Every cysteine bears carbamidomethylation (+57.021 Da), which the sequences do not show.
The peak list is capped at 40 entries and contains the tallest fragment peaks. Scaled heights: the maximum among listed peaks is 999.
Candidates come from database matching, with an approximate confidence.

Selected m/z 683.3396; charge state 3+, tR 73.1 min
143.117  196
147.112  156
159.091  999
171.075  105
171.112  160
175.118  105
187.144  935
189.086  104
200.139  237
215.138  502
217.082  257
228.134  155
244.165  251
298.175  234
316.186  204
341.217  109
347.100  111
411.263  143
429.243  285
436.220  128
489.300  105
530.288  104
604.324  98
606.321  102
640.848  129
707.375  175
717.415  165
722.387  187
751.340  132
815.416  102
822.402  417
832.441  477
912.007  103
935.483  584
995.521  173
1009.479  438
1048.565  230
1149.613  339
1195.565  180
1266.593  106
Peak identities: 159.091 -> immonium W | 429.243 -> y4 | 217.082 -> b2 | 722.387 -> y13²⁺ | 995.521 -> y9 | 147.112 -> y1 | 751.340 -> b13-NH3²⁺ | 640.848 -> y12²⁺ | 189.086 -> a2 | 530.288 -> y5 | 815.416 -> y14²⁺
Peptide: TDTTWYTALTNHLTPGQK
ID confidence: very likely
Modified residues: none
Molecular formula: C91H138N24O30
Theoretical neutral mass: 2047.0011 Da
Probable second peptide in the scan: TLTIIDTGIGMTK/2 at m/z 682.38, with 215.138 -> b2 | 316.186 -> b3 | 436.220 -> y4 | 606.321 -> y6 | 707.375 -> y7 | 822.402 -> y8 | 935.483 -> y9 | 1048.565 -> y10 | 1149.613 -> y11

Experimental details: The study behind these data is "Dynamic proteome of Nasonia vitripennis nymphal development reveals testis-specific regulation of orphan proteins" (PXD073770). The sample was sourced from Nasonia vitripennis. The protein sample was treated with trypsin for digestion. Acquisition instrument: Q Exactive HF.